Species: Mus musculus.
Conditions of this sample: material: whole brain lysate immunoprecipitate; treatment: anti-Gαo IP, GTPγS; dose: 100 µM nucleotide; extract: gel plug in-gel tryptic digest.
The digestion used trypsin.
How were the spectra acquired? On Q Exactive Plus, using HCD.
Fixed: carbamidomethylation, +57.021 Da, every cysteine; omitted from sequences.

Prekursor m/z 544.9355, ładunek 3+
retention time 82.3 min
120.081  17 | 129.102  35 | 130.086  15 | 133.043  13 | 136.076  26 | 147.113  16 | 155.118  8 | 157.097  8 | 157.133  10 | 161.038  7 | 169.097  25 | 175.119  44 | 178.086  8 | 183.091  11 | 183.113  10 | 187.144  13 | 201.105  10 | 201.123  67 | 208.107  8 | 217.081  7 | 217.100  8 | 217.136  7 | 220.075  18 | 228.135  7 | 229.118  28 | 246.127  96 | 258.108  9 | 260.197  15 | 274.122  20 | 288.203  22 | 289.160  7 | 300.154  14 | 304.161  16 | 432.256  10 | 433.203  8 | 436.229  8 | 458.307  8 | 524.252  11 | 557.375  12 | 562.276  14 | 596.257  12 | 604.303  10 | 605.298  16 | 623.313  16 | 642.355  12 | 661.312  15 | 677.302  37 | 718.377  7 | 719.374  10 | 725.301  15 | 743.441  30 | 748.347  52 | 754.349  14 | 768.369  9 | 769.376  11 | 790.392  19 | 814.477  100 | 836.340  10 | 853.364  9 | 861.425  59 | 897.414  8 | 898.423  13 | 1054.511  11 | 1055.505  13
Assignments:
| m/z | ion |
|---|---|
| 861.425 | y7+ |
| 748.347 | y6+ |
| 175.119 | y1+ |
| 304.161 | y2+ |
| 623.313 | b5-H2O+ |
| 661.312 | y5+ |
| 754.349 | b6-H2O+ |
| 433.203 | y3+ |
Matches:
1) (+42.01)-NKQEVMISDLEER | 85%
2) other | 15%
Formula: C67H113N19O26S | Mass error: +1.3 ppm | Bonds covered: 6 of 12 | Stretches of unproven order: N1-M6, D9-L10